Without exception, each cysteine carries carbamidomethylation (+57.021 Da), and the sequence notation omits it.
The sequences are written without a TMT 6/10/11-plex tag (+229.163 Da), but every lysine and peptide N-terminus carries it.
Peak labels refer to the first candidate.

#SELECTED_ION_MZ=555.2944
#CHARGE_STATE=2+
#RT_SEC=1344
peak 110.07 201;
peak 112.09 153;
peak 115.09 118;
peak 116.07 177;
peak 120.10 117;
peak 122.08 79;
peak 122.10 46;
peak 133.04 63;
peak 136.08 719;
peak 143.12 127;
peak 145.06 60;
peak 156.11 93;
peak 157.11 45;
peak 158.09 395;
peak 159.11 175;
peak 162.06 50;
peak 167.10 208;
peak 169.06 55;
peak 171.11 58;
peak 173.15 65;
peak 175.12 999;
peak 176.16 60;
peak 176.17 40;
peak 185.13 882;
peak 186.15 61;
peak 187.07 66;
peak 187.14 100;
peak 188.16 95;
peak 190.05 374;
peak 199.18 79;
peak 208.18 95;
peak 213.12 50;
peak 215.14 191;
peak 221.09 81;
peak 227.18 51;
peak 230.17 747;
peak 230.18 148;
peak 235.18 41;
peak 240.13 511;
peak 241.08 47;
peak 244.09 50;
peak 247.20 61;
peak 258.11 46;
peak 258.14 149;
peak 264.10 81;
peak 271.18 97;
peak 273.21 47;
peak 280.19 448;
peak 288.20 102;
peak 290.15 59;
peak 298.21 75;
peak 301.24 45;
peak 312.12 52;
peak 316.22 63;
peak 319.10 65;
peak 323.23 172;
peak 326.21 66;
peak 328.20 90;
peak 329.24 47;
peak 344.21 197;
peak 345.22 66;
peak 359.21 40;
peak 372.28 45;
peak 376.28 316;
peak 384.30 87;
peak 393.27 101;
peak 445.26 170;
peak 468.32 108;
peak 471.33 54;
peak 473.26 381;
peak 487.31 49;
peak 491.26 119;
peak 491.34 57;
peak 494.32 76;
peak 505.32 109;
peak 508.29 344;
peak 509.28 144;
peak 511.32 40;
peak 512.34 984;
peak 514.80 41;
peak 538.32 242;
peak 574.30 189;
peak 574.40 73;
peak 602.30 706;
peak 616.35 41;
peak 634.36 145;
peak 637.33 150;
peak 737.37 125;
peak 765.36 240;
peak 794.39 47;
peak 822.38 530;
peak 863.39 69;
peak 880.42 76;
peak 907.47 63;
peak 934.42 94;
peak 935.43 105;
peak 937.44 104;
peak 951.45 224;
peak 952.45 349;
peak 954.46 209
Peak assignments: 175.12 is y1+ +R | 288.20 is y2+ +L | 345.22 is y3+ +G | 508.29 is y4+ +Y | 637.33 is y5+ +E | 344.21 is b1+ +N | 473.26 is b2+ +E | 602.30 is b3+ +E | 765.36 is b4+ +Y | 822.38 is b5+ +G | 157.11 is y1-H2O+ | 158.09 is y1-NH3+ | 271.18 is y2-NH3+ | 328.20 is y3-NH3+ | 491.26 is y4-NH3+ | 316.22 is a1+ | 445.26 is a2+ | 574.30 is a3+ | 737.37 is a4+ | 794.39 is a5+ | 112.09 is Imm-R-NH3 | 136.08 is Imm-Y | 230.17 is cleaved tag
Leading candidate: NEEYGLR
Posterior probability: 0.99
Alternative assignments: none found
Formula: C45[13C]4H77N12[15N]O16; Intensity explained: 40%; Backbone bonds with an ion: 6 of 6; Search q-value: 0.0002; Observed mass: 1108.574 Da

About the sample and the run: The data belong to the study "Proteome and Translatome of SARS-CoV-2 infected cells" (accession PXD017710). This sample is of Homo sapiens origin. Sample details: run type: fraction series; material: cells; fraction: 1. Proteins were digested with trypsin. Recorded with HCD fragmentation (instrument: Q Exactive HF).